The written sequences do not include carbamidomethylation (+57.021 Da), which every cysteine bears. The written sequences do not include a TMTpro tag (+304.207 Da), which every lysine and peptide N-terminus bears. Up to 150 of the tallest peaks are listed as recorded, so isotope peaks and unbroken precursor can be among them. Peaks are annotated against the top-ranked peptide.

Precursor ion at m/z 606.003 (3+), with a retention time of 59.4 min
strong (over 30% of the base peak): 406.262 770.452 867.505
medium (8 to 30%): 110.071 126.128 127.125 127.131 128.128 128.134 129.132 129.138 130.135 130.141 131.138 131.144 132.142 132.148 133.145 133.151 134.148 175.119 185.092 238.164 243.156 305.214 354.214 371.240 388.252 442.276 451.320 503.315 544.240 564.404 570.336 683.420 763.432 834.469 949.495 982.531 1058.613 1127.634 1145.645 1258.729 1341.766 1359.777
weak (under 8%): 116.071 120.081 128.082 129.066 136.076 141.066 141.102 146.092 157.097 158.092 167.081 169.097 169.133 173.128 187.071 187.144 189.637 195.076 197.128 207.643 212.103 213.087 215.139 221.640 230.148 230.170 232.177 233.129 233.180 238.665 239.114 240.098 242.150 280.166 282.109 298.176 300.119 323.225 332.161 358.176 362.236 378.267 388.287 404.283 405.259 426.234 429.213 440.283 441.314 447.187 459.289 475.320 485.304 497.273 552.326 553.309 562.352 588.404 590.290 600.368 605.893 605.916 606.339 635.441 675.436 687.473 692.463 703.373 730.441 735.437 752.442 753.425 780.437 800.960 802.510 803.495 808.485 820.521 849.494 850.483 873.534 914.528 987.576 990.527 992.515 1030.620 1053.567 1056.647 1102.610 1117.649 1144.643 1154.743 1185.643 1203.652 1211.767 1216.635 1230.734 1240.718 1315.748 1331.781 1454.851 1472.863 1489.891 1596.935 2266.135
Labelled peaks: 126.128 [reporter], 127.125 [reporter], 127.131 [reporter], 128.128 [reporter], 128.134 [reporter], 129.132 [reporter], 129.138 [reporter], 130.135 [reporter], 130.141 [reporter], 131.138 [reporter], 131.144 [reporter], 132.142 [reporter], 132.148 [reporter], 133.145 [reporter], 133.151 [reporter], 134.148 [reporter], 136.076 [imm(Y)], 141.102 [int. AP-CO], 157.097 [int. PS-CO], 158.092 [y1-NH3], 167.081 [int. PS-H2O], 169.097 [int. AP], 169.133 [int. PV-CO], 175.119 [y1], 185.092 [int. PS], 187.071 [int. AD], 197.128 [int. PV], 213.087 [int. DP], 221.640 [y4 2+], 242.150 [int. LQ], 280.166 [int. PSL-H2O], 282.109 [int. DPS-H2O], 298.176 [int. PSL], 300.119 [int. DPS], 305.214 [intact tag], 332.161 [int. PYA], 354.214 [y3-NH3], 358.176 [int. PPY], 371.240 [y3], 378.267 [a1], 406.262 [b1], 426.234 [int. PSLQ], 429.213 [int. PPYA], 442.276 [y4], 447.187 [int. PYAD], 475.320 [a2], 485.304 [b2-H2O], 497.273 [int. PSLQA], 503.315 [b2], 544.240 [int. PPYAD], 553.309 [y5-NH3], 570.336 [y5], 600.368 [b3], 683.420 [y6], 735.437 [a4], 752.442 [y7-H2O], 753.425 [y7-NH3], 763.432 [b4], 770.452 [y7], 834.469 [b5], 849.494 [y8-H2O], 850.483 [y8-NH3], 867.505 [y8], 949.495 [b6], 982.531 [y9], 1053.567 [y10], 1216.635 [y11]
Assignment: TPPYADPSLQAPVR, 99%
PTMs: only the fixed ones | Monoisotopic mass: 1814.9851 Da | Cleavages seen: 12 of 13 | Residues the ladder does not order: P12-V13

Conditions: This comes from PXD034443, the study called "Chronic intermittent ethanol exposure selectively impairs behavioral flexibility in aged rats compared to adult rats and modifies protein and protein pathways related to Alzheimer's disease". The sample was prepared from Rattus norvegicus. Sample conditions: material: hippocampus; time: young adult (8 weeks old at start); tmt mix: ethanol gavage and water gavage rats; fraction: 22. For digestion, trypsin was used. Measured on Q Exactive HF.